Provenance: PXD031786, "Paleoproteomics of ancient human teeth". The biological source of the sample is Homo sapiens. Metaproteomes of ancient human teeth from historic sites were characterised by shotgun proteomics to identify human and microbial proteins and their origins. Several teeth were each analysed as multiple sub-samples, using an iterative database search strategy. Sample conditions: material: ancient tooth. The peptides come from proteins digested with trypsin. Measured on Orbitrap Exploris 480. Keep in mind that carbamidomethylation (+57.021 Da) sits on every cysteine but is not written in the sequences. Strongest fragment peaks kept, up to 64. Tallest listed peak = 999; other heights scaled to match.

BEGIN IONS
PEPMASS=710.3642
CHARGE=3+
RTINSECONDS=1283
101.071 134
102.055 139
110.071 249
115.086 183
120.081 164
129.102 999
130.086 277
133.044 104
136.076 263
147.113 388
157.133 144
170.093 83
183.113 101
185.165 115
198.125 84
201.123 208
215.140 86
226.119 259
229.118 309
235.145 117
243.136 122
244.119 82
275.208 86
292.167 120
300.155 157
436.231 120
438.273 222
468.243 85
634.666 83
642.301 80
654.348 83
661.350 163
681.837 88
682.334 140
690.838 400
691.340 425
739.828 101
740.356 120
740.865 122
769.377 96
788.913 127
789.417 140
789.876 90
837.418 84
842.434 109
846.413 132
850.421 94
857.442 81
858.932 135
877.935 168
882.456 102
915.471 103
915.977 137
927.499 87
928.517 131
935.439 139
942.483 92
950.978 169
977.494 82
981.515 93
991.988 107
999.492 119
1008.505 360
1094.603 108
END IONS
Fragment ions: y1-H2O at 129.102, y1 at 147.113, y17++ at 1008.505, b2 at 229.118, y1-NH3 at 130.086, Y immonium at 136.076, y3 at 438.273, a2 at 201.123, y16++ at 950.978, b3 at 300.155, b14++ 13C at 789.417, y15++ 13C at 915.977, y14++ at 858.932, b15++ at 846.413, b14++ at 788.913, y17-H2O++ at 999.492, y9 at 1094.603, b17++ at 991.988, y15++ at 915.471, y7 at 882.456, y6 at 769.377, y14-NH3++ at 850.421, y8 at 981.515, y16-NH3++ at 942.483, y2 at 275.208, b15-H2O++ at 837.418, y5 at 654.348
Plausible peptides:
- IDALNENKVLVLDTDYKK + a calcium ion in place of two protons (+37.947 Da) (site open), 90%
Source protein: Beta-lactoglobulin (LGB, P02754); Position in protein: 100-117; Organism: Bos taurus